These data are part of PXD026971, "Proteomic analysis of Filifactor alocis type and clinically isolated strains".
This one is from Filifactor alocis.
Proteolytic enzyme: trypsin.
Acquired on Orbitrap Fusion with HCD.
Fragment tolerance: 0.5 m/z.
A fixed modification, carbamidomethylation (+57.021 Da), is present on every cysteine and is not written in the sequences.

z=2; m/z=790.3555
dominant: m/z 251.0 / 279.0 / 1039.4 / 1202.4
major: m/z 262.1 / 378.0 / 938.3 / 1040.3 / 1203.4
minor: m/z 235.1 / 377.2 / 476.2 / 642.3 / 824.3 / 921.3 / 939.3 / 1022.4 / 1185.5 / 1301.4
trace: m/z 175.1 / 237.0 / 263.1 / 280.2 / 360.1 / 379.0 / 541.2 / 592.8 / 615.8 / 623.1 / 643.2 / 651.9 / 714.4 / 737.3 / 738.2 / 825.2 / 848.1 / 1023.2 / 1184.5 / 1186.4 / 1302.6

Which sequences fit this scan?
DYVYTNSNFVDSR (confidence 99%)

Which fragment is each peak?
* 175.1 = y1+
* 251.0 = a2+
* 262.1 = y2+
* 279.0 = b2+
* 377.2 = y3+
* 378.0 = b3+
* 379.0 = b3+ 13C
* 476.2 = y4+
* 541.2 = b4+
* 592.8 = y10-H2O++
* 623.1 = y5+
* 642.3 = b5+
* 643.2 = b5+ 13C
* 737.3 = y6+
* 824.3 = y7+
* 921.3 = y8-NH3+
* 938.3 = y8+
* 1022.4 = y9-NH3+
* 1023.2 = y9-NH3+ 13C
* 1039.4 = y9+
* 1040.3 = y9+ 13C
* 1184.5 = y10-H2O+
* 1185.5 = b10-H2O+ or y10-NH3+
* 1202.4 = y10+
* 1301.4 = y11+ or b11-NH3+